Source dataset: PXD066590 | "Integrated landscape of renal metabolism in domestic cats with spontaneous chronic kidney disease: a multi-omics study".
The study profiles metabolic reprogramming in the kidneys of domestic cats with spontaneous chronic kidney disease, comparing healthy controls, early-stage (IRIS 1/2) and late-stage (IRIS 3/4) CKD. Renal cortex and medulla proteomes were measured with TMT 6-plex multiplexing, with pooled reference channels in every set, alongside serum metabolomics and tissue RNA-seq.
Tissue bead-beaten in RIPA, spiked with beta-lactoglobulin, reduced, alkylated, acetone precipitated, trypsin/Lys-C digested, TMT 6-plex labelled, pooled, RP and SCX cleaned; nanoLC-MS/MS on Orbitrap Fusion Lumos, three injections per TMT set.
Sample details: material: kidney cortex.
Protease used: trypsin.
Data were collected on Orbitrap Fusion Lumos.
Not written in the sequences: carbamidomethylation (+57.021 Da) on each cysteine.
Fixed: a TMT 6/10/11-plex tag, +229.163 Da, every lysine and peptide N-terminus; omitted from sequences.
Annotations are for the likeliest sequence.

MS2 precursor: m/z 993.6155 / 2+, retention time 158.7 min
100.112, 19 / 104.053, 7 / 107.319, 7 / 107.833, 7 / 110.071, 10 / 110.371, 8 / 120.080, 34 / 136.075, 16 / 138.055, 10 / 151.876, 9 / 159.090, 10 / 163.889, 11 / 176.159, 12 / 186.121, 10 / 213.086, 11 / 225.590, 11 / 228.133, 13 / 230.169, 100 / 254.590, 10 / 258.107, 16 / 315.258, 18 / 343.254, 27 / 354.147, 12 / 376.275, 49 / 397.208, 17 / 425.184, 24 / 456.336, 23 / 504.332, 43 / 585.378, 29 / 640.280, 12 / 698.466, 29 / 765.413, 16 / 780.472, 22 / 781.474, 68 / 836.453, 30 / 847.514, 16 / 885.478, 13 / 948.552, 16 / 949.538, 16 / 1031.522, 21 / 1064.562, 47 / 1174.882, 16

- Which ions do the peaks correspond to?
  376.275 → y1+
504.332 → y2+
847.514 → y5+
948.552 → y6+
343.254 → b1+
456.336 → b2+
585.378 → b3+
698.466 → b4+
315.258 → a1+
230.169 → cleaved tag

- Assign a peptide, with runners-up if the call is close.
  IIELLNITELTQK
How sure: secure, 99%

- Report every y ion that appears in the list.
  y1, y2, y5 and y6.